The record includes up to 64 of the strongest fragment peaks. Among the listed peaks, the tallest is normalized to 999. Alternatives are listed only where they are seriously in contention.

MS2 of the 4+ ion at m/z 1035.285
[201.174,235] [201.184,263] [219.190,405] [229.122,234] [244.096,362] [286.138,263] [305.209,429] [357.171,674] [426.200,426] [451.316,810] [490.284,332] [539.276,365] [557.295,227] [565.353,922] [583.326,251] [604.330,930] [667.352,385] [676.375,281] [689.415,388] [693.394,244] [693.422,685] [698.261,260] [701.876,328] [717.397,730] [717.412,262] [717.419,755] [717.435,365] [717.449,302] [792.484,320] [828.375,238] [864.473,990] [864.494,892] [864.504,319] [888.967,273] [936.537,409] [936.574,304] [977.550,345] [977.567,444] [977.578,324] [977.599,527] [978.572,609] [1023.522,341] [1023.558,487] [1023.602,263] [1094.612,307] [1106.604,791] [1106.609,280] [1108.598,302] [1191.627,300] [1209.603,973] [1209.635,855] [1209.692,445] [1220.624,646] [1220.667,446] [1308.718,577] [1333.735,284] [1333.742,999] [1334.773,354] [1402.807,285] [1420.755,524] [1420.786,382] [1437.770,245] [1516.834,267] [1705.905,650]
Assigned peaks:
  451.316 y1
  565.353 y2
  693.422 y3
  792.484 y4
  936.537 y6
  1023.558 y7
  1094.612 y8
  1209.635 y9
  1308.718 y10
  1437.770 y11
  490.284 b2
  604.330 b3
  717.419 b4
  864.494 b5
  977.567 b6
  1106.609 b7
  1220.667 b8
  1333.742 b9
  1420.786 b10
  1705.905 b13
  1191.627 y9-H2O
  1516.834 b11-NH3
  286.138 internal-LDG
Best candidate: (itraq8)-GQNIFIENLSLDGALIIDAVDNAEVN(deam)ASGSVQNK(itraq8)
Match probability: 0.85
Other contenders: (itraq8)-GQNIFIENLSLDGALIIDAVDN(deam)AEVNASGSVQNK(itraq8) (0.05)
The fragments leave the site open.
Molecular formula: C165[13C]14H293N47[15N]2O62
Calculated mass: 4137.1691 Da
Bond coverage: 20 of 33
Measured neutral mass: 4137.111 Da
Order not fixed by the main ion series: G1-Q2, L11-G13, A14-A23, G29-S30

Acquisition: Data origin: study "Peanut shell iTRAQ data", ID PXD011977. The biological material was derived from Arachis hypogaea. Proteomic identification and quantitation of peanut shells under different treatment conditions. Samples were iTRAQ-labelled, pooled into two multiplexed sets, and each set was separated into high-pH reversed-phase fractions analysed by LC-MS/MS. The sample: run type: fraction series; material: shell; extract: high-pH reversed-phase peptide fraction; itraq channels: mixed treatment conditions. The sample was digested using trypsin. The instrument was TripleTOF 5600.